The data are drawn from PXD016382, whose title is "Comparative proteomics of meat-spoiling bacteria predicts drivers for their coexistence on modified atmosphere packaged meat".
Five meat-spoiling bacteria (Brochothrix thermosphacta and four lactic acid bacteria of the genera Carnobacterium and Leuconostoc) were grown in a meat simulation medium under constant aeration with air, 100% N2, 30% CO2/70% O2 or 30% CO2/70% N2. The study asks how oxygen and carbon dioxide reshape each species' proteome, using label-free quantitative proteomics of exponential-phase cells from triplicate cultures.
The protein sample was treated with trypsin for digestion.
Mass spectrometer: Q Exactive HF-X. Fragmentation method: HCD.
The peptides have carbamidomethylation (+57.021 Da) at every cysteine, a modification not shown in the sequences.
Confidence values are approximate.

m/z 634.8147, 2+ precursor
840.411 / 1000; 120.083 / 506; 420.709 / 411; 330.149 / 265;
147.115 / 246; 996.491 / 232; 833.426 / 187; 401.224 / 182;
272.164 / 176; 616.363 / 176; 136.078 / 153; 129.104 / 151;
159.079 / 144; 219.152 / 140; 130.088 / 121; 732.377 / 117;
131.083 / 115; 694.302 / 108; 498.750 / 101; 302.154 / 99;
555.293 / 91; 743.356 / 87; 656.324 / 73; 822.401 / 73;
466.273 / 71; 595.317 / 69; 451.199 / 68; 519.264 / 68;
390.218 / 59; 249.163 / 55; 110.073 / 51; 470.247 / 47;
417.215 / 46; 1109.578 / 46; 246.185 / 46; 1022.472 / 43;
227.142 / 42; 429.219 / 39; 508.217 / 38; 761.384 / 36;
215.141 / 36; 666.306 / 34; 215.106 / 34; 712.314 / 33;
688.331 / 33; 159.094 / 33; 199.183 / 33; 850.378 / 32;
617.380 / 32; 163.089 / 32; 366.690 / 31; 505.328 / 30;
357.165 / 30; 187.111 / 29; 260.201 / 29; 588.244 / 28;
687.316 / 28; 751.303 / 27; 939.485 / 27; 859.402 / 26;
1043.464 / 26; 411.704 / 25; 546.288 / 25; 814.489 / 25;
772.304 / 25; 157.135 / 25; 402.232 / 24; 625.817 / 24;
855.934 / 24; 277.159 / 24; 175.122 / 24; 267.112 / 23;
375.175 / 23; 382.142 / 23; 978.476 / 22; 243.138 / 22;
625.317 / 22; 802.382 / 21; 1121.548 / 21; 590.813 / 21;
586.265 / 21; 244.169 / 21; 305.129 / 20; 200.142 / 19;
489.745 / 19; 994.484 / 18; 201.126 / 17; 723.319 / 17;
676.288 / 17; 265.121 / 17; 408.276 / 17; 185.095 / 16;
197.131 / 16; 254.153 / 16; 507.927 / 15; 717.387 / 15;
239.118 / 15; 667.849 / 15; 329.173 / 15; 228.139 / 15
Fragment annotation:
ion	m/z
y(1)	147.115
y(3)	390.218
y(4)	519.264
y(5)	656.324
y(6)	743.356
y(7)	840.411
y(7)++	420.709
y(8)	939.485
y(8)++	470.247
b(3)	330.149
b(4)	429.219
y(1)-H2O	129.104
y(1)-NH3	130.088
y(7)-H2O	822.401
y(7)-H2O++	411.704
a(3)	302.154
a(4)	401.224
PS internal	185.095
VP internal	197.131
HE-CO internal	239.118
HE internal	267.112
PSHE internal	451.199
PSHEGW internal	694.302
imm. H	110.073
imm. F	120.083
imm. W	159.094
Rank 1: [-17.0265]-QAFVPSHEGWK [very strong, 99%]
Intensity explained: 53%
Bonds covered: 7 of 10
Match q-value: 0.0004
Neutral mass: 1267.615 Da
Stretches of unproven order: Q1-F3, G9-W10